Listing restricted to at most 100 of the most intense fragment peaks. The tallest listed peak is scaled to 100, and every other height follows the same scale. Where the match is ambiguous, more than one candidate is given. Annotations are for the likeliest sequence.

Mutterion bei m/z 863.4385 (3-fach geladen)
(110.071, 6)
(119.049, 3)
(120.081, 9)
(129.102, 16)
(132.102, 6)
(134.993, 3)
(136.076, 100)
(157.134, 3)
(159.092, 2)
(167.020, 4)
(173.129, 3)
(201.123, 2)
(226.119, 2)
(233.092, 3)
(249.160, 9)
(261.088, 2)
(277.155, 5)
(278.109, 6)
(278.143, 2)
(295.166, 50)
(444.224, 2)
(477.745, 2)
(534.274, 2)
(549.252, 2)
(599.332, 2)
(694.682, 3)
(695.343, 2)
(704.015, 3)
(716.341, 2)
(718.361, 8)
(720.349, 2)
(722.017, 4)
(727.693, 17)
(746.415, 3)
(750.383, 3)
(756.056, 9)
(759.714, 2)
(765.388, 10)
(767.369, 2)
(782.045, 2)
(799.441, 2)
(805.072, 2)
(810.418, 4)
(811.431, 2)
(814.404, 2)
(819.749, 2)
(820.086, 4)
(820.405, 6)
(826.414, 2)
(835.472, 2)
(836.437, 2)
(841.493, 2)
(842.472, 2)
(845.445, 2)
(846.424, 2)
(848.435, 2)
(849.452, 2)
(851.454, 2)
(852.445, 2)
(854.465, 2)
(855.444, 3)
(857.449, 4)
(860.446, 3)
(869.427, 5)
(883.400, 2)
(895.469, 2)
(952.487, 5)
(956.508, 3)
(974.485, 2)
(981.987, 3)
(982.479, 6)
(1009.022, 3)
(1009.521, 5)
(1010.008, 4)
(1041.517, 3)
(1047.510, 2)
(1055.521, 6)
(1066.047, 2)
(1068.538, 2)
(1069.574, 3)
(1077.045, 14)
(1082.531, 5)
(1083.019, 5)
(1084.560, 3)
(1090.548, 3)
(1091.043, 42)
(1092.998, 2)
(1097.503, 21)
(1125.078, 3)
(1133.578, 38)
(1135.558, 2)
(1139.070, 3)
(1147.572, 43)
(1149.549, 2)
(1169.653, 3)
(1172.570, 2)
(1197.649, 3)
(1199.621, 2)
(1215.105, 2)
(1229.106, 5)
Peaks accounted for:
  120.08 imm(F)
  132.10 y1
  136.08 imm(Y)
  226.12 int(PGA)
  261.09 b2-NH3
  277.16 y2-H2O
  278.11 b2
  295.17 y2
  444.22 int(PGAFA)
  549.25 b9²⁺
  720.35 b6
  746.42 y14²⁺
  851.45 y8
  857.45 precursor-H2O³⁺
  869.43 b15²⁺
  883.40 b7
  981.99 b18²⁺
  982.48 b8
  1055.52 b19²⁺
  1082.53 b20-NH3²⁺
  1090.55 y20-NH3²⁺
  1091.04 b20²⁺
  1097.50 b9
  1139.07 b21-NH3²⁺
  1147.57 b21²⁺
  1229.11 b22²⁺
Peptide: YNNTARYVDQGGNKRPGAFAIYL (99%)
Modifications: none
Explained intensity: 54%
Bond coverage: 11 of 22
Protein match: Ribonucleoside-diphosphate reductase large subunit (RRM1, P23921)
Measured neutral mass: 2587.294 Da

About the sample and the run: The study's record names Escherichia coli and Homo sapiens. Sample details: strain: A549; material: cells. Measurement was carried out with no protease digestion. The measurements used Orbitrap Exploris 480 as the mass spectrometer and HCD for fragmentation.